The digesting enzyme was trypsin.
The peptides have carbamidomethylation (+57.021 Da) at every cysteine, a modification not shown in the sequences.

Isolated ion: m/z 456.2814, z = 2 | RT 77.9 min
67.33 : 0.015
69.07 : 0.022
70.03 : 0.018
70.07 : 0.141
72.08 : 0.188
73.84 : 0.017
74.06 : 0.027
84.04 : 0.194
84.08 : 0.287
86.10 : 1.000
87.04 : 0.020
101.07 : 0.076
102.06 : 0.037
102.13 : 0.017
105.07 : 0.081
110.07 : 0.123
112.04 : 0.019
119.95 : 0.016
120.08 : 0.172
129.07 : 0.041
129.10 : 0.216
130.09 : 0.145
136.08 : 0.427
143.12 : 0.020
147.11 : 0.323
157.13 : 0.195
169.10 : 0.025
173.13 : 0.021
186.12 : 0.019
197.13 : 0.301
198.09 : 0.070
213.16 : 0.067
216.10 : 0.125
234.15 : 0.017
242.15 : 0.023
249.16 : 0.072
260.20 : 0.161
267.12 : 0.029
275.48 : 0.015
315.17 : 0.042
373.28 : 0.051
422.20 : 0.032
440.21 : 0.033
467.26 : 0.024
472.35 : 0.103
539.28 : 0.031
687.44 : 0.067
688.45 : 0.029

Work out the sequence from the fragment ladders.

The 2+ precursor at m/z 456.2814 corresponds to a neutral mass of 910.548 Da.

With water plus a proton (19.018) as the starting point, the y ladder from the C-terminus reads:
y1 147.11: +128.09 = K
y2 260.20: +113.09 = L/I
y4 472.35: +212.15 = a gap consistent with L/I + V
y6 687.44: +215.09 = a gap consistent with N + T, or Q + S
How far from the last y ion to MH+? 224.12 = an unassigned stretch

Starting from a proton (1.007), the b series reads from the N-terminus:
b? 112.04: +111.03 = an unassigned stretch
b? 440.21: +328.17 = an unassigned stretch
b? 539.28: +99.07 = V
What is left from the last b ion to MH+ less water: 354.26 = an unassigned stretch

Joining the ladders at b 112.04 and y 687.44: 113.08 = L/I
Joining the ladders at b 539.28 and y 260.20: 113.08 = L/I

These singly charged ions give only part of the sequence: <gap 111.03>L<gap 215.09>VLLK. Mass does not tell L from I, so L stands for either.

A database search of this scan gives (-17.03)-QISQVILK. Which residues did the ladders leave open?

(-17.03)-Q accounts for the 111.03 gap (calc. 111.032).
SQ accounts for the 215.09 gap (calc. 215.091).
Total: 910.549 Da calculated, 910.548 Da from the precursor.

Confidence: 99%
Fragment ions: 147.11: y1, 260.20: y2, 472.35: y4, 687.44: y6, 112.04: b1, 440.21: b4, 539.28: b5, 129.10: y1-H2O, 130.09: y1-NH3, 422.20: b4-H2O, 84.04: a1, 197.13: a2, 198.09: int(SQ-H2O), 213.16: int(VI), 216.10: int(SQ), 315.17: int(SQV), 72.08: imm. V, 84.08: imm. K-NH3, 86.10: imm. L/I, 101.07: imm. Q, 688.45: y6 isotope